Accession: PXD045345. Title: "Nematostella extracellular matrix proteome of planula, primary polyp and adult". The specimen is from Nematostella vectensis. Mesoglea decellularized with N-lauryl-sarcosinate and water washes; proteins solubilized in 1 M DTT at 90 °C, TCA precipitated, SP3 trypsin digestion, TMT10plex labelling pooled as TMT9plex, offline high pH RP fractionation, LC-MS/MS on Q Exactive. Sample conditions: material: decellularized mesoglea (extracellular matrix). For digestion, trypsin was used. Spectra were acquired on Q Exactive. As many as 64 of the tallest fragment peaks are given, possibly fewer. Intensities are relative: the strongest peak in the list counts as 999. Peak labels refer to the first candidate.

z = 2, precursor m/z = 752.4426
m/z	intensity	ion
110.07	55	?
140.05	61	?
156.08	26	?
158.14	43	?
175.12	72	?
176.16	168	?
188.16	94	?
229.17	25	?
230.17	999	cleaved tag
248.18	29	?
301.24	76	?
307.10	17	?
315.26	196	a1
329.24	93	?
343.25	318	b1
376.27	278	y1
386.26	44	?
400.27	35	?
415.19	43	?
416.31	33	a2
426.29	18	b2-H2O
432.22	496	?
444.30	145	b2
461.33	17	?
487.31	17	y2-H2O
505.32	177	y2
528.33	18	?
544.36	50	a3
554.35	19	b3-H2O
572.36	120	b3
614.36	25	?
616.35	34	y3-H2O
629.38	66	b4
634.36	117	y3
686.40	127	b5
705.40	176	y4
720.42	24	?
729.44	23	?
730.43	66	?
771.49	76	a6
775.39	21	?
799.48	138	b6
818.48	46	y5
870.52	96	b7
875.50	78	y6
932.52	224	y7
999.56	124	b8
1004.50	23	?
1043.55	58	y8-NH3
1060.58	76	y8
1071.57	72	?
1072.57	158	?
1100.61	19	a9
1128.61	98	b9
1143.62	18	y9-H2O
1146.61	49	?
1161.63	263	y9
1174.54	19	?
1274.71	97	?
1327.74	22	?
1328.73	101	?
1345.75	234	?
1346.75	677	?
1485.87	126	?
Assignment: [TMT6plex]-LTQGGIAEEK[TMT6plex]
How sure: confident
Modifications: a TMT 6/10/11-plex tag on the N-terminus and a TMT 6/10/11-plex tag on K10
Molecular formula: C60[13C]8H116N14[15N]2O21
Calculated monoisotopic mass: 1502.8710 Da
Cleavages seen: 9 of 9
Protein: NudC domain-containing protein 1 (NEMVEDRAFT_v1g235501, A7SHY3)
Location: 253-262
Neutral mass: 1502.871 Da
Residues the ladder does not order: none